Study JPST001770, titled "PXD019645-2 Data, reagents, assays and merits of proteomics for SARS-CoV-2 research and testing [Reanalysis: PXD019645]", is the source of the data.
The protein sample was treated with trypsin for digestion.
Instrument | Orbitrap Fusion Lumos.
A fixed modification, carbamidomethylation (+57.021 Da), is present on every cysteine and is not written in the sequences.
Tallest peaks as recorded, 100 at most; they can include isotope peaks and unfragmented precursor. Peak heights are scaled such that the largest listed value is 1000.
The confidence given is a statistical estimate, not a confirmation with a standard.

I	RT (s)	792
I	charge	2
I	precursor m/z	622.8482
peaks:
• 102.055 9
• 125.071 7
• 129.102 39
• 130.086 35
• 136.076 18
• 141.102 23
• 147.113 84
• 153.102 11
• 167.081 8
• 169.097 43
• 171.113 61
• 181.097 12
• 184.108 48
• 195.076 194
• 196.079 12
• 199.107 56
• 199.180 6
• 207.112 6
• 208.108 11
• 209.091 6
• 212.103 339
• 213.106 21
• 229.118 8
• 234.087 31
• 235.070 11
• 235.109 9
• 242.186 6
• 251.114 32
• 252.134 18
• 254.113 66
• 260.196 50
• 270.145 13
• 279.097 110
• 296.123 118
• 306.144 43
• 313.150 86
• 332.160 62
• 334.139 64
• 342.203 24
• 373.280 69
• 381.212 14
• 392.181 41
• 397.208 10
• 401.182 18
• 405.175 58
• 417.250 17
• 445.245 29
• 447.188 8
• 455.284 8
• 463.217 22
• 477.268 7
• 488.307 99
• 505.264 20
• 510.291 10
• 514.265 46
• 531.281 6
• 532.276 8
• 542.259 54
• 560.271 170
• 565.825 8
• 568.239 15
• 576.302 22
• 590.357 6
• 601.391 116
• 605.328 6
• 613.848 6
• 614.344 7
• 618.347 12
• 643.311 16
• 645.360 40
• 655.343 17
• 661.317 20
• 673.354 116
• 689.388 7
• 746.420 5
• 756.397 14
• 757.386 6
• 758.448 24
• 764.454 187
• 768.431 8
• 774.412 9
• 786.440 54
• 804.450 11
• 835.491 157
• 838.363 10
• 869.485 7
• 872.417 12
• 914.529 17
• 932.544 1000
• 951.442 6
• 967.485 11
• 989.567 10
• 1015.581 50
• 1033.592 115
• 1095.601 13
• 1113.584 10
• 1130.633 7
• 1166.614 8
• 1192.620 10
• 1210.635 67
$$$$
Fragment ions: 147.113 = y1, 260.196 = y2, 373.280 = y3, 488.307 = y4, 601.391 = y5, 764.454 = y6, 835.491 = y7, 932.544 = y8, 1033.592 = y9, 565.825 = y10^2, 212.103 = b2, 313.150 = b3, 757.386 = b7, 872.417 = b8, 129.102 = y1-H2O, 130.086 = y1-NH3, 242.186 = y2-H2O, 914.529 = y8-H2O, 1015.581 = y9-H2O, 195.076 = b2-NH3, 296.123 = b3-NH3, 967.485 = b9-H2O, 184.108 = a2, 613.848 = precursor-H2O^2, 141.102 = int PA-CO, 169.097 = int PA, 171.113 = int PT-CO, 181.097 = int PT-H2O, 199.107 = int PT, 207.112 = int AY-CO, 229.118 = int LD, 235.109 = int AY, 252.134 = int TPA-H2O, 270.145 = int TPA, 332.160 = int PAY, 342.203 = int LDL, 392.181 = int YLD, 445.245 = int PAYL, 455.284 = int LDLL, 463.217 = int AYLD, 505.264 = int YLDL, 560.271 = int PAYLD, 673.354 = int PAYLDL, 136.076 = imm Y, 196.079 = b2-NH3 13C, 213.106 = b2 13C
Putative IDs:
  NPTPAYLDLLK, 99%
Modifications: none
Elemental formula: C58H93N13O17
Monoisotopic mass: 1243.6812 Da
Precursor error: +0.5 ppm
Bond coverage: 10 of 10
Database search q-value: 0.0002
Measured neutral mass: 1243.682 Da
Order not fixed by the main ion series: none